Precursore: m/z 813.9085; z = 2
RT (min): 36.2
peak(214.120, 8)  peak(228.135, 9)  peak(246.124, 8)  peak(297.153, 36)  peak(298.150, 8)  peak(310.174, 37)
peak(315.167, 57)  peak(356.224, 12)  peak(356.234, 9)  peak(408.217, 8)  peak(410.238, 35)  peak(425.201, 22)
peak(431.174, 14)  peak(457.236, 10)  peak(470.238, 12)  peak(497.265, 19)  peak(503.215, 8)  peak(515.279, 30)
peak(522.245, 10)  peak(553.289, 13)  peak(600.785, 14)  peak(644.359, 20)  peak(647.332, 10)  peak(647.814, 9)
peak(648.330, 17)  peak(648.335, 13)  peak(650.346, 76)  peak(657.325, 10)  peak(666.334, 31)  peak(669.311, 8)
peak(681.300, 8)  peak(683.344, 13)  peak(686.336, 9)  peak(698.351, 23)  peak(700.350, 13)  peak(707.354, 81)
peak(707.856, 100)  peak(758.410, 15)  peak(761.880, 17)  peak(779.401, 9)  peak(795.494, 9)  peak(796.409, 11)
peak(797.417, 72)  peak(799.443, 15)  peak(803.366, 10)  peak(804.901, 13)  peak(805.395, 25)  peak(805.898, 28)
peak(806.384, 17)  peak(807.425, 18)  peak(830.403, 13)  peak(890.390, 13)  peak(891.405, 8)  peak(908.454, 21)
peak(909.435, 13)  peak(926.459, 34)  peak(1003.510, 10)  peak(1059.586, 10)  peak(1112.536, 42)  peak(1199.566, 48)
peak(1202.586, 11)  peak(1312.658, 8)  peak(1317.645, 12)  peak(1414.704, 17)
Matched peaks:
- 310.174: y2 +YK
- 425.201: y3 +D
- 553.289: y4 +K
- 650.346: y5 +P
- 797.417: y6 +F
- 926.459: y7 +E
- 1112.536: y8 +W
- 1199.566: y9 +S
- 1312.658: y10 +L
- 707.354: y11(2+) +T
- 214.120: b2 +NV
- 315.167: b3 +T
- 515.279: b5 +LS
- 830.403: b7 +WE
- 1317.645: b11
- 779.401: y6-H2O
- 908.454: y7-H2O
- 909.435: y7-NH3
- 647.814: y10-H2O(2+)
- 648.330: y10-NH3(2+)
- 698.351: y11-H2O(2+)
- 297.153: b3-H2O
- 410.238: b4-H2O
- 497.265: b5-H2O
- 683.344: b6-H2O
- 804.901: precursor-H2O(2+)
- 805.395: precursor-NH3(2+)
- 707.856: y11(2+) isotope
- 805.898: precursor-NH3(2+) isotope
Assignment: NVTLSWEFPKDYK
Estimated confidence: 99%
Theoretical neutral mass: 1625.8090 Da | Precursor mass error: -4.0 ppm | Observed mass: 1625.802 Da

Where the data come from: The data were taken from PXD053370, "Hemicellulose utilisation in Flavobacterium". The specimen is from Flavobacterium sp. F52. Conditions of this sample: strain: DSM2064 (UW101); material: whole cells; medium: minimal A medium with glucose. Protein cleavage by trypsin. The instrument used was Orbitrap Fusion.